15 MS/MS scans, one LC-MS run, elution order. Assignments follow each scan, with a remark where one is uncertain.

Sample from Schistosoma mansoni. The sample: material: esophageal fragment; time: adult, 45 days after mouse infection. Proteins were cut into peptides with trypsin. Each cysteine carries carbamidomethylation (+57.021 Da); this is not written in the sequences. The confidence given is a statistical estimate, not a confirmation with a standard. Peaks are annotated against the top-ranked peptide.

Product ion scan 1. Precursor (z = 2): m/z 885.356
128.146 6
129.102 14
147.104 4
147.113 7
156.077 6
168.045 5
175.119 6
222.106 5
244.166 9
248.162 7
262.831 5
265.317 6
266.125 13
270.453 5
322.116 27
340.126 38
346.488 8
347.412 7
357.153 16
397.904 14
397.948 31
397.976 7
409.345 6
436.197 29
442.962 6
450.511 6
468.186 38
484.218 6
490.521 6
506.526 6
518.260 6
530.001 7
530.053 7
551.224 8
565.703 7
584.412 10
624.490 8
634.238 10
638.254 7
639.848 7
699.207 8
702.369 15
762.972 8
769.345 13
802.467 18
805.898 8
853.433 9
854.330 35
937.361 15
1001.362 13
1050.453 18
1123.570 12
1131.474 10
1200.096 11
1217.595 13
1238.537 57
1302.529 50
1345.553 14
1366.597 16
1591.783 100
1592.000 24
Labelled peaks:
1238.54  y11-CH4SO
1302.53  y11
340.13  b3
468.19  b4
854.33  y7
436.20  y3
322.12  b3-H2O
1050.45  y9-CH4SO
1366.60  y12-CH4SO
769.35  b7
1001.36  y8
551.22  y4
638.25  b6-H2O
175.12  y1
Best hit: SDHQSTLM[Oxidation]SSEDCTR
Reliability: 0.99
Order taken from the database: S1-H3, S5-L7, S9-E11, C13-T14

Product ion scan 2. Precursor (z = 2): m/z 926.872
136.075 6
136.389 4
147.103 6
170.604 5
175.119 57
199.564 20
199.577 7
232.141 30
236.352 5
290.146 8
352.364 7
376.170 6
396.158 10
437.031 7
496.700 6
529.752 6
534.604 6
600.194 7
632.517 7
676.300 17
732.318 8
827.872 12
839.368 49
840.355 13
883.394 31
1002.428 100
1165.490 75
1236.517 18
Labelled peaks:
1002.43  y8
1165.49  y9
175.12  y1
839.37  y7
232.14  y2
1236.52  y10
676.30  y6
600.19  b6-NH3
136.08  Y immonium
Best hit: GNDTNDAYYYSNQDGR
Reliability: 0.90
Order taken from the database: G1-D6, S11-D14

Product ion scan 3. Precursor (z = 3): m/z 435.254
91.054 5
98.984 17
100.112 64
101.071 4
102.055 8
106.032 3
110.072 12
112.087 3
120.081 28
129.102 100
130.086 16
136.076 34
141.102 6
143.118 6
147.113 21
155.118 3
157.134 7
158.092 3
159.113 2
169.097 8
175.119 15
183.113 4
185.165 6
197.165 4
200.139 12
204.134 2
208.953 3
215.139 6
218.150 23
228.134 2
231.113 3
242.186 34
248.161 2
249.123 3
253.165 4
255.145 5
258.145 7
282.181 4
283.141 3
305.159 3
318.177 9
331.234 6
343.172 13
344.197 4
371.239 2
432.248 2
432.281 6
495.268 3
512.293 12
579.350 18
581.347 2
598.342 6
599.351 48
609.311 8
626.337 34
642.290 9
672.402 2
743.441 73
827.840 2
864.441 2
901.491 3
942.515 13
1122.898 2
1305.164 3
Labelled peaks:
129.10  y1-H2O
626.34  b5
120.08  F immonium
218.15  y2
147.11  y1
579.35  y5
130.09  y1-NH3
512.29  b4
200.14  y2-H2O
609.31  b5-NH3
432.28  y4
331.23  y3
598.34  a5
253.17  b2-NH3
101.07  Q immonium
112.09  R-NH3 immonium
305.16  b5-NH3++
495.27  b4-NH3
Best hit: LRQNNVFTIAK
Reliability: 0.99
Taxon: Schistosoma mansoni
Order taken from the database: L1-N4

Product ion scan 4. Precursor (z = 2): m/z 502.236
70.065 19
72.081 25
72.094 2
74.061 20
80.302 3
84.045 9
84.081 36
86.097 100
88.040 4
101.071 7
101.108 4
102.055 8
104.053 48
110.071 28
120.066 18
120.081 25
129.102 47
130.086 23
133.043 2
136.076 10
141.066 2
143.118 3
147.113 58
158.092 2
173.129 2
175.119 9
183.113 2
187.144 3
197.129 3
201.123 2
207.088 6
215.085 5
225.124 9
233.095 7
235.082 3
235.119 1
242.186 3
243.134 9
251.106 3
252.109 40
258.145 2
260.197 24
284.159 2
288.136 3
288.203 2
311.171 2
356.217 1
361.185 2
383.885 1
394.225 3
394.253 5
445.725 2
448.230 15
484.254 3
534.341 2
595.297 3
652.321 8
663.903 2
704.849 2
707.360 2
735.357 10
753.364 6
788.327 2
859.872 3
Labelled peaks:
104.05  M immonium
252.11  b2
110.07  H immonium
72.08  V immonium
120.08  F immonium
74.06  T immonium
70.07  P immonium
120.07  y1
448.23  b4
735.36  b7-H2O
652.32  b6
102.06  y1-H2O
233.10  y2-H2O
753.36  b7
251.11  y2
595.30  b5
235.08  b2-NH3
311.17  internal-NPV
Best hit: HNPVFGTMT
Reliability: 0.99
Taxon: Schistosoma mansoni
Order taken from the database: H1-N2, P3-V4

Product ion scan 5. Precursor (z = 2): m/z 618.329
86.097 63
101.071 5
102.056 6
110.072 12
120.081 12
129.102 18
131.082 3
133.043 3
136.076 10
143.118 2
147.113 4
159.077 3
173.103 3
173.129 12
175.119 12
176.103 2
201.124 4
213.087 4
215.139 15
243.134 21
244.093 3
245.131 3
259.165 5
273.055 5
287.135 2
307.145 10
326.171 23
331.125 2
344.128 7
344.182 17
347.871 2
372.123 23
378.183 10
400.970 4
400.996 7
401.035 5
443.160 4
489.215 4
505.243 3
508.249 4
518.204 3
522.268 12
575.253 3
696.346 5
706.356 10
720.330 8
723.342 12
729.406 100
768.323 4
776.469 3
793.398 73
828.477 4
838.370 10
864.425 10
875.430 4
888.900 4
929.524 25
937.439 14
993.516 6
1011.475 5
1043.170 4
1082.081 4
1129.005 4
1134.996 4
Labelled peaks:
729.41  y6-CH4SO
793.40  y6
86.10  L/I immonium
929.52  y8-CH4SO
326.17  b3-H2O
243.13  b2
344.18  b3
215.14  a2
120.08  F immonium
175.12  y1
993.52  y8
102.06  E immonium
696.35  y5
101.07  Q immonium
828.48  y7-CH4SO
875.43  y7-NH3
Best hit: IETVPQM[Oxidation]FVR
Reliability: 0.95
Order taken from the database: I1-E2, Q6-V9

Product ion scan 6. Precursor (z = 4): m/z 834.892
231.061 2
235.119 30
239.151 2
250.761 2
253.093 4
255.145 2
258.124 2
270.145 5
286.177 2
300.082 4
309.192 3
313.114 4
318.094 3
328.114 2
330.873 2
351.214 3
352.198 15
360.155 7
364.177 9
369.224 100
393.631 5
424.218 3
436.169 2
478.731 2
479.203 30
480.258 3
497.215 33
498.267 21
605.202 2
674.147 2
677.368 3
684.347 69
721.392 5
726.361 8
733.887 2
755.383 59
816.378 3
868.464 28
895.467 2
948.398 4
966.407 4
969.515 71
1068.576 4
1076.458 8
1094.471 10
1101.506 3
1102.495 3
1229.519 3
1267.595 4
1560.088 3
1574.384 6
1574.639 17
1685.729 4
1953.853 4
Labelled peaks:
369.22  y3
969.52  y8
684.35  y5
755.38  y6
497.22  b4
235.12  b2
479.20  b4-H2O
868.46  y7
498.27  y4
352.20  y3-NH3
1094.47  b10
364.18  b3-H2O
1076.46  b10-H2O
360.16  internal-PFD
948.40  b9-H2O
1068.58  y9
300.08  internal-SDD-H2O
966.41  b9
480.26  y4-H2O
318.09  internal-SDD
816.38  b15-NH3++
351.21  y3-H2O
255.15  y2-NH3
258.12  internal-AW
286.18  internal-TLA
231.06  internal-DD
Best hit: HPFDPPSGMQKPTVEDTSDDSVTLAWEPPR
Reliability: 0.90
Order taken from the database: H1-P2, F3-D4, P5-M9, K11-S21, P28-R30

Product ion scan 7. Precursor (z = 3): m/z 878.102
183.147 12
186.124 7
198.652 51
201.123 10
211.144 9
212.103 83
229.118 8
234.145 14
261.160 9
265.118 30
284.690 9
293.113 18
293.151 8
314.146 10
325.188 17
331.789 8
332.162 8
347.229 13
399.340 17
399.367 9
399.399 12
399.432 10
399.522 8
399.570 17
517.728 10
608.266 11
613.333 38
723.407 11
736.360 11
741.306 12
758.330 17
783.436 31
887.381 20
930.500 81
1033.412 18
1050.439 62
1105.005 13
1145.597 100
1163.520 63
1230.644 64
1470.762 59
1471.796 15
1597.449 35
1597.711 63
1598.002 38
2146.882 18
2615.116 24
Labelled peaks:
1145.60  y10
930.50  y8
1163.52  b10
1050.44  b9
613.33  y5
783.44  y7
265.12  a2
293.11  b2
1033.41  b9-NH3
325.19  internal-LPN
234.15  y2
347.23  y3
Best hit: YEGKDDNLDLPNLSQFGLHELSK
Reliability: 0.90
Taxon: Schistosoma mansoni
Order taken from the database: Y1-E2, G3-D9, P11-L13, S14-Q15, G17-L18, H19-E20, S22-K23

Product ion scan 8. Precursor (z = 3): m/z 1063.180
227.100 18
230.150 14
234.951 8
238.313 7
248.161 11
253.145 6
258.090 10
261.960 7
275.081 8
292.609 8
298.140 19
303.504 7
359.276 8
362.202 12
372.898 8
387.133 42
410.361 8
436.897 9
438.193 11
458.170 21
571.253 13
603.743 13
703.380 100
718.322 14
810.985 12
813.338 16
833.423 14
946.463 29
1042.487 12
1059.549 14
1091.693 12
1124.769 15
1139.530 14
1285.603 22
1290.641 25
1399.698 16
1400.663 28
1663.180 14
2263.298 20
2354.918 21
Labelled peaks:
703.38  y6
946.46  y8
1400.66  y12-NH3
1399.70  y12-H2O
230.15  b2
1059.55  y9
362.20  y3
1042.49  b9
248.16  y2
Best hit: TKPEPNPYDLEICNVQTELNEPLMNTK
Reliability: 0.90
Taxon: Schistosoma mansoni
Order taken from the database: T1-K2, P3-D9, L10-E18, N20-E21, P22-M24, T26-K27

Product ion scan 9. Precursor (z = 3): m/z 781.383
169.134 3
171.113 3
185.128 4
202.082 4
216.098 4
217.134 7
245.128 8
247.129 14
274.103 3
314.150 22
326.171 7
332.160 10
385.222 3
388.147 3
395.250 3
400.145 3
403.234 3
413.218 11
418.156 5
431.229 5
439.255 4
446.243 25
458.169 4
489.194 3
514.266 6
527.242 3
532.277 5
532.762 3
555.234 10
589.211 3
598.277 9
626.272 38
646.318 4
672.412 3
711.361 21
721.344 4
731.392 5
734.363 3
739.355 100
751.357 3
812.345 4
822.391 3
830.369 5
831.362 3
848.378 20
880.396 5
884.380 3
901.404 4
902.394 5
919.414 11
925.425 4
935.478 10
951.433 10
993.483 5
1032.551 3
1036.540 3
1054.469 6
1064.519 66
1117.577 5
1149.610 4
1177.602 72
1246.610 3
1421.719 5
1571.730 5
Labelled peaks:
739.36  b7
1177.60  b11
1064.52  b10
626.27  b6
314.15  internal-PFS-H2O
711.36  b13++
247.13  y2
332.16  internal-PFS
935.48  b9
598.28  a6
245.13  internal-PF
326.17  internal-PVE
217.13  internal-PF-CO
532.28  internal-PFSVT
431.23  internal-PFSV
418.16  internal-TNSD
1421.72  b13
721.34  b7-H2O
185.13  b2
439.26  internal-IPVE
216.10  internal-TN
646.32  internal-PFSVTN
1149.61  a11
202.08  internal-NS
274.10  internal-SDA
388.15  internal-NSDA
532.76  b10++
171.11  internal-AV
Best hit: IASCGHIPVEIPFSVTNSDAVE
Reliability: 0.90
Order taken from the database: I1-A2, S3-H6, P8-V9, P12-F13, S14-A20, V21-E22

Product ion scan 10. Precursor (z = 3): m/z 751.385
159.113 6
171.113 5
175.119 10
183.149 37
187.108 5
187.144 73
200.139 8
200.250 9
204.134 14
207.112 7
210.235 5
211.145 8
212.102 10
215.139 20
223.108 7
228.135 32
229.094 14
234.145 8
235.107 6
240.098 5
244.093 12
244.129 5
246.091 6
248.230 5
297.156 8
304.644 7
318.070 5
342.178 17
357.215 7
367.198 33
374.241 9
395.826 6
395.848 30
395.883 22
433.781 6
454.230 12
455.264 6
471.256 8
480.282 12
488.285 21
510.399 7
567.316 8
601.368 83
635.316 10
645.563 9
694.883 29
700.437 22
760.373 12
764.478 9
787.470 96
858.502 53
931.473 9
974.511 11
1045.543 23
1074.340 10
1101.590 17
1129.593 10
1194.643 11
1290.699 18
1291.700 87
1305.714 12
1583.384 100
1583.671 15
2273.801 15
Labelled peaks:
787.47  y7
601.37  y5
858.50  y8
700.44  y6
488.29  y4
1101.59  y10
342.18  internal-LNN
374.24  y3
471.26  y4-NH3
357.22  b3
455.26  internal-LNNL
Best hit: IKDMANLSFMNEASVLNNLK
Reliability: 0.90
Order taken from the database: I1-D3, M4-M10, N11-E12, N18-K20

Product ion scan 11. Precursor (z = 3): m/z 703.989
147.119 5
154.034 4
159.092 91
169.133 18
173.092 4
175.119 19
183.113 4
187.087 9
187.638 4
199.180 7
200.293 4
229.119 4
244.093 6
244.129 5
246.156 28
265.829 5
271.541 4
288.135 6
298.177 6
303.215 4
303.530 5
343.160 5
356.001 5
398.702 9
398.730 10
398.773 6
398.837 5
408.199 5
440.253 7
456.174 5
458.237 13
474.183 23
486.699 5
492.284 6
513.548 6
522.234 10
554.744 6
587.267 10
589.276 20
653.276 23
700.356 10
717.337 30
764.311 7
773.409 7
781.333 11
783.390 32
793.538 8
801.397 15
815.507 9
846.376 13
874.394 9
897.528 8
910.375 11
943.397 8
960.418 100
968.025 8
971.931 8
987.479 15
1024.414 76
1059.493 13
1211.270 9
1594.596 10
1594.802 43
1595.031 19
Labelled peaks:
960.42  y8-CH4SO
159.09  W immonium
1024.41  y8
783.39  b7-H2O
717.34  y6-CH4SO
246.16  y2
474.18  b4
653.28  y5
589.28  y5-CH4SO
175.12  y1
801.40  b7
987.48  b8
846.38  y7-CH4SO
1059.49  y9-CH4SO
458.24  y4-CH4SO
910.38  y7
781.33  y6
587.27  b5
522.23  y4
700.36  b6
773.41  a7
764.31  y6-NH3
288.14  internal-TW
244.09  internal-NE
456.17  b4-H2O
244.13  internal-DK
343.16  internal-VNE
229.12  internal-DI
Best hit: DDKDILTWVNEQMM[Oxidation]EAR
Reliability: 0.95
Order taken from the database: D1-D4, M14-E15

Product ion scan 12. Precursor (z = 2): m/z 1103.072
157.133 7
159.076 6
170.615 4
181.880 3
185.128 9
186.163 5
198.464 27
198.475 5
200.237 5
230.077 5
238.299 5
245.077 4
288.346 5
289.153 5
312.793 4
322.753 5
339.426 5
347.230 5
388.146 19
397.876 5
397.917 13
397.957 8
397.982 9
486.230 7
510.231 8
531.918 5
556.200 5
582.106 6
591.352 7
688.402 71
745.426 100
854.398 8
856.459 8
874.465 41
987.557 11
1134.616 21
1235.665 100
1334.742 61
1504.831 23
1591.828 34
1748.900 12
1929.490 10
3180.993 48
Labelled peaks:
745.43  y7
1235.67  y11
688.40  y6
1334.74  y12
874.47  y8
1504.83  y14
1134.62  y10
388.15  internal-TGND
1748.90  y16
987.56  y9
185.13  b2
854.40  b9-NH3
856.46  y8-H2O
591.35  y5
157.13  a2
159.08  internal-TG
347.23  y3
230.08  internal-ND
245.08  internal-DE
Best hit: AITGNDEGLVTFLEGPPFSLK
Reliability: 0.99
Taxon: Schistosoma mansoni
Order taken from the database: A1-I2, T3-N5, D6-E7, G8-L9, P17-F18, S19-K21

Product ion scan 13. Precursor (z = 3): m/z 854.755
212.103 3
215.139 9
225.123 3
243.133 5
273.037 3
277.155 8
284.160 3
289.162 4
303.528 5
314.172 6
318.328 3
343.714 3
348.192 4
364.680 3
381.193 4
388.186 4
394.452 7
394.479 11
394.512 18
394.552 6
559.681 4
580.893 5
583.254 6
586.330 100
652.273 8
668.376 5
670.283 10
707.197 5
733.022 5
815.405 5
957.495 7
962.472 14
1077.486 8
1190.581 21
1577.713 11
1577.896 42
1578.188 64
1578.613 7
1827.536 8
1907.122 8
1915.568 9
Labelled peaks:
586.33  y5
1190.58  y10
962.47  y8
670.28  internal-PPWSDS
215.14  a2
1077.49  y9
583.25  internal-PPWSD
815.41  y7
243.13  b2
381.19  internal-PPW
348.19  internal-YLA
289.16  y2
388.19  b3-H2O
225.12  b2-H2O
Best hit: ELYLAPPWSDSIIDFNDPSINR
Reliability: 0.90
Taxon: Schistosoma mansoni
Order taken from the database: E1-L2, Y3-I12, N16-D17, P18-I20, N21-R22

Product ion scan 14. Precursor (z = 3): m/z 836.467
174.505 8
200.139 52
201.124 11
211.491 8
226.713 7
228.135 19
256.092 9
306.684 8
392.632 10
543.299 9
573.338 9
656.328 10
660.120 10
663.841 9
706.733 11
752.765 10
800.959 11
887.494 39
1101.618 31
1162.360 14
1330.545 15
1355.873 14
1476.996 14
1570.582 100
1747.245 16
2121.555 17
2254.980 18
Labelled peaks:
200.14  a2
887.49  y8
1101.62  y10
228.14  b2
573.34  y5
Best hit: NLSQLFDFTKLVTISNISLTPR
Reliability: 0.60
Other possibilities: none of these, 0.40

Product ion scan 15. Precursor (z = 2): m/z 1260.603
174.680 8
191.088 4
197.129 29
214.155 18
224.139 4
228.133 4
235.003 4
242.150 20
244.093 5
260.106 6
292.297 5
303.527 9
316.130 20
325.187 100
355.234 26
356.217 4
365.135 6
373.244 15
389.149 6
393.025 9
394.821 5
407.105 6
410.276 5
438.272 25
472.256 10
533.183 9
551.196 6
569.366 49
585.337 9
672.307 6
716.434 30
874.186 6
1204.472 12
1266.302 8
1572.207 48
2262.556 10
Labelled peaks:
325.19  internal-PVQ
569.37  y5
716.43  y6
355.23  y3-H2O
438.27  internal-PVQL
316.13  b2
373.24  y3
1204.47  b10
472.26  internal-IVCV
389.15  internal-CVE
672.31  b5
356.22  y3-NH3
Best hit: WELQDSSNEDIVCVEFPVQLI
Reliability: 0.90
Taxon: Schistosoma mansoni
Order taken from the database: W1-E2, L3-D5, S6-D10, I11-E15, P17-V18, Q19-I21